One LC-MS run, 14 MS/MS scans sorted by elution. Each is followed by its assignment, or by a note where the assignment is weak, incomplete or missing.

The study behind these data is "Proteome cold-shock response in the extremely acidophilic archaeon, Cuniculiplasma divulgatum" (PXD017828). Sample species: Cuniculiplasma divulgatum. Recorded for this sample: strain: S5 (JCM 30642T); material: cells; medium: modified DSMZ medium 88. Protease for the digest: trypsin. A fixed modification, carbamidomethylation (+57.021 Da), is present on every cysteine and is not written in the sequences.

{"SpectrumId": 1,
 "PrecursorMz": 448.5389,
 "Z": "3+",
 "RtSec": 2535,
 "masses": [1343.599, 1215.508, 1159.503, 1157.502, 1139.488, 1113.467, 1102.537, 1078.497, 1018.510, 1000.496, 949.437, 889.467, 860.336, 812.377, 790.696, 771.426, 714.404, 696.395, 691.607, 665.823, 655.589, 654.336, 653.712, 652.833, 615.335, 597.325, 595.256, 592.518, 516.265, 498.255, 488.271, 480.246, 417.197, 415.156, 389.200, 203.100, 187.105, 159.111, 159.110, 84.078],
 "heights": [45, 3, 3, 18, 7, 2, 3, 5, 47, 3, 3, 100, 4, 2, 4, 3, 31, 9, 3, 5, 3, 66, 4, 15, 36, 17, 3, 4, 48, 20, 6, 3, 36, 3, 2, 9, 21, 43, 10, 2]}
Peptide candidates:
* SVTEVVVGDDTGK + a calcium ion in place of two protons (+37.947 Da) (site open) [90%]
Species: Cuniculiplasma divulgatum
What each peak is:
mz,ion
516.265,b5+
1343.599,precursor+
159.111,a2+
417.197,b4+
615.335,b6+
714.404,b7+
187.105,b2+
498.255,b5-H2O+
1157.502,y11+
597.325,b6-H2O+
696.395,b7-H2O+
1139.488,y11-H2O+
488.271,a5+
771.426,b8+
389.200,a4+

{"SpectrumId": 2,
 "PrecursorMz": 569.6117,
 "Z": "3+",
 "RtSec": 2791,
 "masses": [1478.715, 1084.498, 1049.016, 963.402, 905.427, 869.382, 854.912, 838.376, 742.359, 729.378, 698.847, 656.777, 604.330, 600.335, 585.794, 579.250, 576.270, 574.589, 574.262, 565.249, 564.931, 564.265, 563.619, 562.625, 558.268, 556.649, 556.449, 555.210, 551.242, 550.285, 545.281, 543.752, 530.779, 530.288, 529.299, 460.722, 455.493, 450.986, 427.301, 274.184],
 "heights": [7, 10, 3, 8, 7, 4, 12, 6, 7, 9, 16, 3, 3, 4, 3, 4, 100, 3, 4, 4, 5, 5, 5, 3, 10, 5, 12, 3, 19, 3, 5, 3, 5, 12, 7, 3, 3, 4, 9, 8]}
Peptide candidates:
* EVNTENVGIEAGPVEK with a sodium ion in place of a proton (+21.982 Da); the site is not settled [40%]
What each peak is:
mz,ion
729.378,y7+
1478.715,y14+
529.299,y5+
563.619,precursor-H2O+++
600.335,y6+

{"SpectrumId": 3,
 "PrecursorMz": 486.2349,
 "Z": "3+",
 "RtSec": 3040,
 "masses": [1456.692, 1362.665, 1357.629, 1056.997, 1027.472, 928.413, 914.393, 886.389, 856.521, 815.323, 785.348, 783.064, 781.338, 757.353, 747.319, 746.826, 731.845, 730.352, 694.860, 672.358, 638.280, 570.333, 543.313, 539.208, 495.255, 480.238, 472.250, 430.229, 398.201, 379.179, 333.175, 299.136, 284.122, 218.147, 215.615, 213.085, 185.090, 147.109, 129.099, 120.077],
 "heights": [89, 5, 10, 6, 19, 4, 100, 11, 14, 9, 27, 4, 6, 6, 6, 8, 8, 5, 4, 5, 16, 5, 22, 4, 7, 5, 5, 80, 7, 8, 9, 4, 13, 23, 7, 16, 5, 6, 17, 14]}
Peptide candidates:
* VGDMAPDVELPDAK [40%]
What each peak is:
mz,ion
914.393,b9+
1456.692,precursor+
430.229,y4+
785.348,b8+
218.147,y2+
543.313,y5+
1027.472,b10+
213.085,int(PD)
284.122,int(APD)
1357.629,y13+
333.175,y3+
215.615,y4++
757.353,a8+
672.358,y6+
185.090,int(PD-CO)
480.238,precursor-H2O+++

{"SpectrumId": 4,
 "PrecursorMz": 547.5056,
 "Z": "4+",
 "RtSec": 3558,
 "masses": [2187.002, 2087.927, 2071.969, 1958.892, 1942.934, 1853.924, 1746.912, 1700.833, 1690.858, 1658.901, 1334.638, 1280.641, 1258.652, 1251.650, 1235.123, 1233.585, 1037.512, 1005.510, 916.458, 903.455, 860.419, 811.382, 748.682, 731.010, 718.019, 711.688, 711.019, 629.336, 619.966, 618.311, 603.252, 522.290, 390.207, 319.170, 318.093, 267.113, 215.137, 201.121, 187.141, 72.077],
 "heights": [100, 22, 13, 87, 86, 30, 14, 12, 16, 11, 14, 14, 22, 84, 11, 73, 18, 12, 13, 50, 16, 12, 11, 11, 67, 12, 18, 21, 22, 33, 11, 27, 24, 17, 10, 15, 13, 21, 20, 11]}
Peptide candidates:
* VEGGGATGGLAFQTGVEEVASGR and a potassium ion in place of a proton (+37.956 Da), position not fixed by the fragments [40%]
What each peak is:
mz,ion
2187.002,precursor+
1958.892,y21+
618.311,y6+
390.207,y4+
2087.927,y22+
201.121,a2+
319.170,y3+

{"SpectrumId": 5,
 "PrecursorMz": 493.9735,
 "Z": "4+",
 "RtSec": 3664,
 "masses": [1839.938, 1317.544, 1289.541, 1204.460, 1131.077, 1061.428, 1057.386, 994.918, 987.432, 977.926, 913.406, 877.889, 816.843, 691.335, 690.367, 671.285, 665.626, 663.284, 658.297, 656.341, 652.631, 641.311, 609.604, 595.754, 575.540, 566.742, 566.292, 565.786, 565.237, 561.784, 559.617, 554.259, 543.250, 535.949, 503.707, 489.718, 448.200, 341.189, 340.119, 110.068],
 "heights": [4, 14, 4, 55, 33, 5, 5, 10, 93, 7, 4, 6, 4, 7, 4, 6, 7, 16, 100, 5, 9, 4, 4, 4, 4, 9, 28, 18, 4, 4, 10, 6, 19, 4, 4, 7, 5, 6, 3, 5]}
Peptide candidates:
* FAETNNLNFDLLSDHGK, carrying a calcium ion in place of two protons (+37.947 Da) at an undetermined site [40%]
What each peak is:
mz,ion
658.297,precursor+++
1204.460,b10+
543.250,y5+
1317.544,b11+
489.718,precursor-NH3++++
877.889,y15++
656.341,y6+
1289.541,a11+
913.406,y16++

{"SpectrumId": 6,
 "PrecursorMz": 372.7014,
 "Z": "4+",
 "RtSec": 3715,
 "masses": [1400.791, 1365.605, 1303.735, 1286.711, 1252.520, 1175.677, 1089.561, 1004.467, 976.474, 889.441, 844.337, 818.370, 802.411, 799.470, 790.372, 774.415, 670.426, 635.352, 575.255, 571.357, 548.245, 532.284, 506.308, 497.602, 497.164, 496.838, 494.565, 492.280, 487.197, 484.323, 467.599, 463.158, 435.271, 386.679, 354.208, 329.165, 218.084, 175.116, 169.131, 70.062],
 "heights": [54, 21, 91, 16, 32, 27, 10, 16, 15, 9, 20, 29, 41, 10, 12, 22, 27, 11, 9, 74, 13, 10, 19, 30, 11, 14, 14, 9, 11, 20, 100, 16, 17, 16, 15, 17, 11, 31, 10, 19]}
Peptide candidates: unassigned

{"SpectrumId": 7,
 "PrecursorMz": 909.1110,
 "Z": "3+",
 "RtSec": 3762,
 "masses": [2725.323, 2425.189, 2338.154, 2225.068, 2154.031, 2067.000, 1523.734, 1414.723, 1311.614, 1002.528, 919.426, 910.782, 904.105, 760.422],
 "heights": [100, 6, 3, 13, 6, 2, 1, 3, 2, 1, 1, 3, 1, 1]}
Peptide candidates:
* ATGASIASSVDELSPSDLGNAASVEQVK with a sodium ion in place of a proton (+21.982 Da); the site is not settled [40%]
What each peak is:
mz,ion
2725.323,precursor+
2225.068,y22+
2154.031,y21+
2425.189,y24+
1414.723,y14+
2338.154,y23+
2067.000,y20+
1311.614,b14+
1002.528,y10+
760.422,y7+

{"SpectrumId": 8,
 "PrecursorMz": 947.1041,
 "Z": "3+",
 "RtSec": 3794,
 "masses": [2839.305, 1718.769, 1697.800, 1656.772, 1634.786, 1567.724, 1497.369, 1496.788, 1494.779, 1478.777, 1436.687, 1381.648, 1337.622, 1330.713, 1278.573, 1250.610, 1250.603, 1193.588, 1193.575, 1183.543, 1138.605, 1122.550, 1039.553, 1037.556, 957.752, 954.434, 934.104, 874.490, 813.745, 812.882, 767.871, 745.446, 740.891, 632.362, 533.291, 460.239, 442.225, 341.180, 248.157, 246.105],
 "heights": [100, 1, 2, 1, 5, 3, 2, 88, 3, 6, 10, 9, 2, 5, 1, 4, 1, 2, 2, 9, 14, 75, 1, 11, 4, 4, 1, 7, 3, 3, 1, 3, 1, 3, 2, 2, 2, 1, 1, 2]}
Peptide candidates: no peptide assigned

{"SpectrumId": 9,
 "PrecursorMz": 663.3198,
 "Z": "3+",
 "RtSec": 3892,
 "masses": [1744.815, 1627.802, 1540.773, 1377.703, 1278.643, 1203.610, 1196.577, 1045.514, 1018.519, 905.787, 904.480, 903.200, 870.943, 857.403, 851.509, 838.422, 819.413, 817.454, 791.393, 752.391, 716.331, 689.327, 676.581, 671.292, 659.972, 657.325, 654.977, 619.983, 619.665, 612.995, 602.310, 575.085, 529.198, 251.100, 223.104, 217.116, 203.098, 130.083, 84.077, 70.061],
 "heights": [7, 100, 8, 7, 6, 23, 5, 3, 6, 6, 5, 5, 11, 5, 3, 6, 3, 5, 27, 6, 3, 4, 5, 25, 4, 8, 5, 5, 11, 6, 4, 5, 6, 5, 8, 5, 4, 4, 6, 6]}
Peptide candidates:
* GHSFGNAIGQNLWESIEK isolated at M+1 [75%]
What each peak is:
mz,ion
791.393,y6+
671.292,b7+
1203.610,y10+
657.325,precursor-NH3+++
1540.773,y14-H2O+
1018.519,y8+
1196.577,b12+
904.480,y7+
602.310,y10++

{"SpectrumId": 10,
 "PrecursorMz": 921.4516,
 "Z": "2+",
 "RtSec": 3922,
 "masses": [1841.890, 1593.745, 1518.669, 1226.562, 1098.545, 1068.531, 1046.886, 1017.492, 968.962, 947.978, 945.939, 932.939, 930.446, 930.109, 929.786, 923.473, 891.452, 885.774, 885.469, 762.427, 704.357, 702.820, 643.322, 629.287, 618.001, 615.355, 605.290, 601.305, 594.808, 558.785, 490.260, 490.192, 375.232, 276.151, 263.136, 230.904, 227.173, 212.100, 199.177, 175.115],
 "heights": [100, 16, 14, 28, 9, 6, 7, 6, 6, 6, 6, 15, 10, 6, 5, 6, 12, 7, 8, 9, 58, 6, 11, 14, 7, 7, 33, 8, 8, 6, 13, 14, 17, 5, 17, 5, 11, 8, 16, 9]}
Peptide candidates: unassigned

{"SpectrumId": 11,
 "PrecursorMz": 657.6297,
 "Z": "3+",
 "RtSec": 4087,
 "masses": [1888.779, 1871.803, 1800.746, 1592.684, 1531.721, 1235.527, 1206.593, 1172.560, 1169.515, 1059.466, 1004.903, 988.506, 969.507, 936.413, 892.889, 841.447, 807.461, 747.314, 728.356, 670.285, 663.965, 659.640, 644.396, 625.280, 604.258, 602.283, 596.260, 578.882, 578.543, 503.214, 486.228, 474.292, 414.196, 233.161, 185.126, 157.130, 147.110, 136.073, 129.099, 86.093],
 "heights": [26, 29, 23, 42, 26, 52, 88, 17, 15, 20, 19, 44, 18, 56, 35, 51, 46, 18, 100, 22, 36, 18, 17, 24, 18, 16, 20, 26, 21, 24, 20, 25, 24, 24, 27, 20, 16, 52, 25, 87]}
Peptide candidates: no peptide assigned

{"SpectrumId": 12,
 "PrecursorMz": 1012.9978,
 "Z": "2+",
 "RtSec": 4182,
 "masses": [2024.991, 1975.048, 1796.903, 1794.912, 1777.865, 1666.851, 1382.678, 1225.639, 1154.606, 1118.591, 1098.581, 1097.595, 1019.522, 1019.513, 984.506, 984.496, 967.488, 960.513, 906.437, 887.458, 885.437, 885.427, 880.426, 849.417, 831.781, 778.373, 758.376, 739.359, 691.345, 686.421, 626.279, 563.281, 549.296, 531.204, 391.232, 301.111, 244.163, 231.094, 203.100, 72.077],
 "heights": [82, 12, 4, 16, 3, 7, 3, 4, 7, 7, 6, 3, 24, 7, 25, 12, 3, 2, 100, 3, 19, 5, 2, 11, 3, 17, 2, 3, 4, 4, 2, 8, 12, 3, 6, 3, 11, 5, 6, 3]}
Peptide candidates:
* TEQGDLLQVLGASQGDFPK with a sodium ion in place of a proton (+21.982 Da) (unlocalised) [90%]
What each peak is:
mz,ion
906.437,y9+
2024.991,precursor+
778.373,y7+
1794.912,y17+
849.417,y8+
244.163,y2+
563.281,y5+
1019.513,y10+
1666.851,y16+
1118.591,y11+
391.232,y3+
203.100,a2+
231.094,b2+
691.345,y6+
1777.865,y17-NH3+

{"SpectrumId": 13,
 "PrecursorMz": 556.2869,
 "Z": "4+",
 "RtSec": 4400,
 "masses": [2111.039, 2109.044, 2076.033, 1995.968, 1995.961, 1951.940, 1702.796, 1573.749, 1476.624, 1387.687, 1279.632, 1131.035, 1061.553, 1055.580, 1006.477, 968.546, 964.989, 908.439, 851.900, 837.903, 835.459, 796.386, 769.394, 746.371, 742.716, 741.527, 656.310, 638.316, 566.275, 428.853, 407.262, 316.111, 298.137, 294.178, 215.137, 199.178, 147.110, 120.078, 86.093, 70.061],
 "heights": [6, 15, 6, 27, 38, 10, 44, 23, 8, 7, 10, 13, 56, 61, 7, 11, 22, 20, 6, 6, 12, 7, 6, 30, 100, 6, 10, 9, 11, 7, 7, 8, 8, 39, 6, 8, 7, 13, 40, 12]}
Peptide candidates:
* IILELANGPTTPEADEILFK + a calcium ion in place of two protons (+37.947 Da) (site open) [40%]
What each peak is:
mz,ion
1061.553,y9+
1702.796,b16+
294.178,y2+
1995.961,y18+
1573.749,b15+
2109.044,y19+
835.459,y7+
199.178,a2+
147.110,y1+
407.262,y3+
1387.687,b13+
2076.033,b19+

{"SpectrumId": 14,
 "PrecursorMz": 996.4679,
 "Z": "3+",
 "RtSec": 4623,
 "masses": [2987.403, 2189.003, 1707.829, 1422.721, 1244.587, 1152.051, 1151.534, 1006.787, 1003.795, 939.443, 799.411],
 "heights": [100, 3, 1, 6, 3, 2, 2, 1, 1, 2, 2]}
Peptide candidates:
* ANNSLWITTSPGDDAPEEFYAVIETPK and a sodium ion in place of a proton (+21.982 Da), position not fixed by the fragments [40%]
What each peak is:
mz,ion
2987.403,precursor+
1422.721,y12+
1244.587,y22++
2189.003,y20+
1151.534,y21++
799.411,b7+